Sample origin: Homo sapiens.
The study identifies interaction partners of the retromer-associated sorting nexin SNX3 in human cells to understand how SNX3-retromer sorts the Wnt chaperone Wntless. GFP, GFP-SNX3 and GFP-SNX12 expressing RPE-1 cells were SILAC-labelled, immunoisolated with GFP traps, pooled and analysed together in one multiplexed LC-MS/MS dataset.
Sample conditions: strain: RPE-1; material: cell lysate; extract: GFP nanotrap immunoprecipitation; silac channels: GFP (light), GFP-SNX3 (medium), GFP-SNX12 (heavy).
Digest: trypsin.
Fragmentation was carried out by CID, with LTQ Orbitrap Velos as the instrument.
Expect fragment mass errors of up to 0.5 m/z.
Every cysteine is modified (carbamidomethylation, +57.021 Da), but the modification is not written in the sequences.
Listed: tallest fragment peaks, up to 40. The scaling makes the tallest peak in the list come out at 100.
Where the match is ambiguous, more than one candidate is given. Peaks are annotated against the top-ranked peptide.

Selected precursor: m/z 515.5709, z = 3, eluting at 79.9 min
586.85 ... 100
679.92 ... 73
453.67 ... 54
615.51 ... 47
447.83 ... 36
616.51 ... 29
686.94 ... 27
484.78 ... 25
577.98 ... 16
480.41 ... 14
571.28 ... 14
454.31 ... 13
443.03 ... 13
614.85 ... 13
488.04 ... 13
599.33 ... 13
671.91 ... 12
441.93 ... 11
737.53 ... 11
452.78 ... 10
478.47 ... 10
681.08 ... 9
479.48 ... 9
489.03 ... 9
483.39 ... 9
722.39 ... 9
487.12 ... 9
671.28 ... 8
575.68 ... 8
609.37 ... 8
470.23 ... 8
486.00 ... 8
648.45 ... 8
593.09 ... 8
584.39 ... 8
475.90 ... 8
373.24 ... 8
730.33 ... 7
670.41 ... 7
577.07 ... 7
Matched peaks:
mz,ion
373.24,b3
453.67,y10^3
586.85,y9^2
599.33,y4
670.41,y5
679.92,y10^2
737.53,y11^2
Rank 1: ADWWTNTAHYNR(+10)
ID confidence: secure
Elemental formula: C63[13C]6H91N17[15N]4O20
Calculated monoisotopic mass: 1543.6832 Da
Precursor neutral mass: 1543.691 Da
Order not fixed by the main ion series: W4-T7, H9-R12